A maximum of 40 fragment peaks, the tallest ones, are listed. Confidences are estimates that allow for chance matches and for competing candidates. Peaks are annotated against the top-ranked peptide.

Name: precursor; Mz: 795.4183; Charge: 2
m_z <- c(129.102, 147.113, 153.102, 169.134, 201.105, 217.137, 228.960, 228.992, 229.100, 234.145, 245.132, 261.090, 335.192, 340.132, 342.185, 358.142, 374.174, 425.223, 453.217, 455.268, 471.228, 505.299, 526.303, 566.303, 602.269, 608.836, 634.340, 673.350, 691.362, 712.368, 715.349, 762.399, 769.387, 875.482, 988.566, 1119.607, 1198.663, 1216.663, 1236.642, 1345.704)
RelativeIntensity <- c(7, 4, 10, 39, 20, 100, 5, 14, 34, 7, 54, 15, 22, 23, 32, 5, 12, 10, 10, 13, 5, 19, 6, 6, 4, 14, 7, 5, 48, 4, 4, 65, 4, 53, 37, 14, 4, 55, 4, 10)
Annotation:
mz,ion
217.137,a2
762.399,y8
1216.663,y12
245.132,b2
875.482,y9
691.362,y7
988.566,y10
229.100,internal-PM
342.185,internal-PML
340.132,internal-MEP-H2O
335.192,y3
201.105,internal-PM-CO
505.299,y5
261.090,internal-ME
1119.607,y11
608.836,y12^2
455.268,internal-PMLL
374.174,b3
1345.704,y13
453.217,b4-H2O
234.145,y2
634.340,y6
129.102,y1-H2O
526.303,internal-PMLLA
673.350,y13^2
358.142,internal-MEP
471.228,b4
147.113,y1
715.349,b6
602.269,b5
Proposed peptide: IMEPMLLAGEGITSK [99%]
Elemental formula: C69H120N16O22S2
Theoretical neutral mass: 1588.8205 Da
Mass error: +1.0 ppm
Matched intensity: 87%
Observed mass: 1588.822 Da
Order not fixed by the main ion series: I1-M2, G11-I12

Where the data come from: The sample: organism: Metallosphaera javensis and Candidatus Micrarchaeota ARM-1; material: whole cells; treatment: co-culture with symbiont ARM-1. Enzymatic digestion was performed using trypsin. Acquisition details: instrument Orbitrap Exploris 480, fragmentation HCD.